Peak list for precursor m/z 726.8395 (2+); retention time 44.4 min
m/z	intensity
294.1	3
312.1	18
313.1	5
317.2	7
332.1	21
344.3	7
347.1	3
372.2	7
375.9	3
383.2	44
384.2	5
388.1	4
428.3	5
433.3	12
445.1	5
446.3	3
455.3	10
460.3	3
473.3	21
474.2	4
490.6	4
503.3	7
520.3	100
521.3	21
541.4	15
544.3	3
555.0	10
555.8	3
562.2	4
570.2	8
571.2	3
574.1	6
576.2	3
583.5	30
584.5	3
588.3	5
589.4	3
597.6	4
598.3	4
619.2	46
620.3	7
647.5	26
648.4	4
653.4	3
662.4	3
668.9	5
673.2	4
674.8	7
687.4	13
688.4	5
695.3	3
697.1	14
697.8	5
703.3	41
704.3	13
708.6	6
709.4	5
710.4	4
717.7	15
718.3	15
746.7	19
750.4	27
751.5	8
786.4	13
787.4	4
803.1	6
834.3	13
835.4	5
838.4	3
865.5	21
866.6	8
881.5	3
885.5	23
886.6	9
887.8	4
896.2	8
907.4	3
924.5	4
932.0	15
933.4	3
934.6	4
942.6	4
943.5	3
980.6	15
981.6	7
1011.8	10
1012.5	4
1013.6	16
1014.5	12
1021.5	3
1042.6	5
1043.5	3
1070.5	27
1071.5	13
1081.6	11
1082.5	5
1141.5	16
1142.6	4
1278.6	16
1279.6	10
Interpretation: (-17.03)-QFITDDMVHAHR
Confidence: 99%
PTMs: cyclisation to pyroglutamate on the N-terminus
Molecular formula: C63H93N19O19S
Monoisotopic mass: 1451.6616 Da
Mass error: +2.0 ppm
Intensity explained: 58%
Cleavages seen: 9 of 11
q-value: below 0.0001
Order not shown by the fragments: Q1-I3
Peaks accounted for:
- 312.1: y2
- 383.2: y3
- 520.3: y4
- 619.2: y5
- 750.4: y6
- 865.5: y7
- 433.3: y7^2
- 980.6: y8
- 1081.6: y9
- 541.4: y9^2
- 372.2: b3
- 473.3: b4
- 588.3: b5
- 703.3: b6
- 834.3: b7
- 933.4: b8
- 1070.5: b9
- 1141.5: b10
- 1278.6: b11
- 503.3: y4-NH3
- 455.3: b4-H2O
- 344.3: a3
- 717.7: p-H2O^2
- 384.2: y3+i
- 474.2: b4+i
- 521.3: y4+i
- 620.3: y5+i
- 704.3: b6+i
- 751.5: y6+i
- 835.4: b7+i
- 866.6: y7+i
- 981.6: y8+i
- 1071.5: b9+i
- 1082.5: y9+i
- 1142.6: b10+i
- 1279.6: b11+i

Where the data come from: Source organism: Cutibacterium granulosum DSM 20700. Digestion of the proteins employed trypsin. Peptides were fragmented with CID and the spectra were recorded on Orbitrap Fusion Lumos. Expect fragment mass errors of up to 0.5 m/z.